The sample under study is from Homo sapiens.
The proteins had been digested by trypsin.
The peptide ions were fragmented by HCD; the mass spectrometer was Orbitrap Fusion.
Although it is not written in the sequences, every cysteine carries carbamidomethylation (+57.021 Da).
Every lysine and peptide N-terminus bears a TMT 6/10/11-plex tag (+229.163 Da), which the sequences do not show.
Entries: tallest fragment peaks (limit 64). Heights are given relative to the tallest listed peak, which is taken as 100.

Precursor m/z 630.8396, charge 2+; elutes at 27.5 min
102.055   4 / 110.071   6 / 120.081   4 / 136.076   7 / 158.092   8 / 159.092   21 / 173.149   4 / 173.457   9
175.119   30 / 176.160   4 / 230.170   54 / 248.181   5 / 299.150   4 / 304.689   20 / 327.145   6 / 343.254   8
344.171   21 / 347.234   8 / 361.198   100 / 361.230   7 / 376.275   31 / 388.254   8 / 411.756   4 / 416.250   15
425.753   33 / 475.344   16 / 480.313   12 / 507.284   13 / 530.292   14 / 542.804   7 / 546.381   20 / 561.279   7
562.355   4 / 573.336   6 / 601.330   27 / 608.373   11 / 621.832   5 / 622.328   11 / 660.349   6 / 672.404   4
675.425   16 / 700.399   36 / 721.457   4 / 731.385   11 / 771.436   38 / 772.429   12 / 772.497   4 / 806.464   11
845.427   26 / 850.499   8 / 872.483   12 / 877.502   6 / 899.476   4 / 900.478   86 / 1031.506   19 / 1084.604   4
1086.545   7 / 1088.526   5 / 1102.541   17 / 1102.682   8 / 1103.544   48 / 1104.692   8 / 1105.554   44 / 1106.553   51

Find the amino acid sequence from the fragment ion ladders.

The neutral mass is 1259.665 Da for the 2+ precursor at m/z 630.8396.

y series from the C-terminal end, starting value H2O + H+ (19.018):
y1 175.119: +156.101 = R
y2 361.198: +186.079 = W
y4 561.279: +200.081 = possibly A + E (order not shown)
y5 660.349: +99.070 = V
y6 731.385: +71.036 = A
y7 845.427: +114.042 = N
Gap between the last y ion and the whole peptide (MH+): 415.24 = W with the terminal +229.16

b ions: N-terminus first, starting mass one proton (1.007):
b1 416.250: +415.243 = W with the terminal +229.16
b2 530.292: +114.042 = N
b3 601.330: +71.038 = A
b4 700.399: +99.069 = V
b5 771.436: +71.037 = A
b6 900.478: +129.042 = E
Last b ion to MH+ minus water: 342.18 = possibly R + W (order not shown)

matched_peptide = WNAVAEWR; calculated_mass = 1259.661 Da.

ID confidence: secure
What each peak is: 361.198: y2 | 900.478: b6 | 230.170: whole tag | 771.436: b5 | 700.399: b4 | 175.119: y1 | 601.330: b3 | 845.427: y7 | 159.092: immonium W | 344.171: y2-NH3 | 416.250: b1 | 530.292: b2 | 872.483: a6 | 731.385: y6 | 622.328: p-NH3++ | 158.092: y1-NH3 | 388.254: a1 | 561.279: y4 | 660.349: y5 | 573.336: a3 | 621.832: p-H2O++ | 672.404: a4 | 102.055: immonium E